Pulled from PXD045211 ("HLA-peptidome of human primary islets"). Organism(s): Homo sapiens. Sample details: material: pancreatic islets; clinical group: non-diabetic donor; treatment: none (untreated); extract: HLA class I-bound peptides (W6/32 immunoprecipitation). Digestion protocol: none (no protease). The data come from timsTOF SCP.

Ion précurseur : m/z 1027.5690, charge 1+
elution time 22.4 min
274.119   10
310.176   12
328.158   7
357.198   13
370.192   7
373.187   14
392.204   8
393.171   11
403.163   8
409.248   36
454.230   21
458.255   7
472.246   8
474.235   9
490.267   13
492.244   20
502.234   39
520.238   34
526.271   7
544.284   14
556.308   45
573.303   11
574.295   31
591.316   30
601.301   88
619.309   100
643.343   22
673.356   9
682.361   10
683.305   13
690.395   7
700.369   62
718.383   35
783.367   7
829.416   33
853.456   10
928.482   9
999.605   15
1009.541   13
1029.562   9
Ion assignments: y2 at 310.176 | y3 at 409.248 | b5-H2O at 454.230 | b5 at 472.246 | y4 at 556.308 | a6 at 591.316 | b6-H2O at 601.301 | b6 at 619.309 | y5 at 643.343 | y6-H2O at 682.361 | a7 at 690.395 | y6 at 700.369 | b7 at 718.383 | y7 at 829.416 | y8 at 928.482 | prec-H2O at 1009.541
Proposed sequence: VVEGSFVYK
Est. probability: 90%
Modified residues: none | Protein match: Rab GDP dissociation inhibitor alpha (GDI1, P31150) | Precursor neutral mass: 1026.562 Da | Residues the ladder does not order: Y8-K9